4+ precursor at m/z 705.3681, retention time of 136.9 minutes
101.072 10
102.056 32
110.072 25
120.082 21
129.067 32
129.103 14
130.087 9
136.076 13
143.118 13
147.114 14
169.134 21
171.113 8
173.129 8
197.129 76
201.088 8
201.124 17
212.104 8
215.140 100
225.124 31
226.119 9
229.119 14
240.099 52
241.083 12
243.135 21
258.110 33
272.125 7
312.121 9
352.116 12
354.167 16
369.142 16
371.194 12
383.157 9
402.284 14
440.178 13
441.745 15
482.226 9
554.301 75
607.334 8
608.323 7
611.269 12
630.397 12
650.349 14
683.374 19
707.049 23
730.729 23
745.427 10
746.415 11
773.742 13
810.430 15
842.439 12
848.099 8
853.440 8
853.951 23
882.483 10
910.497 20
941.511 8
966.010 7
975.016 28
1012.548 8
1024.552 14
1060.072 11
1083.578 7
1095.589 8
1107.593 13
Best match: EIEQEAAVELSQLRDPQHDLDRVK, fairly high
Modified residues: none
Formula: C119H196N36O43
Calculated monoisotopic mass: 2817.4257 Da
Intensity explained: 74%
Interpreted peaks:
mz,ion
101.072,imm(Q)
102.056,a1
110.072,imm(H)
129.103,y1-H2O
130.087,y1-NH3
143.118,AV-CO internal
147.114,y1
171.113,AV internal
173.129,LS-CO internal
201.088,EA internal
201.124,LS internal
215.140,a2
225.124,b2-H2O
226.119,PQ internal
229.119,VE internal
240.099,EQ-H2O internal
243.135,b2
258.110,EQ internal
272.125,EAA internal
354.167,b3-H2O
371.194,IEQ internal
402.284,y3
441.745,y7^2+
482.226,b4-H2O
554.301,y9^2+
607.334,y15^3+
611.269,b5-H2O
630.397,y5
650.349,y16^3+
683.374,y17^3+
707.049,y18^3+
730.729,y19^3+
745.427,y6
746.415,y12^2+
773.742,y20^3+
810.430,y13^2+
853.951,y14^2+
882.483,y7
910.497,y15^2+
966.010,y16-H2O^2+
975.016,y16^2+
1024.552,y17^2+
1060.072,y18^2+
1095.589,y19^2+
1107.593,y9

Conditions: The sample was sourced from Homo sapiens. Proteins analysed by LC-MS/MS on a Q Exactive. Sample conditions: method: Q Exactive, LC-MS/MS. Proteolysis was carried out with trypsin. Ion dissociation was performed by HCD.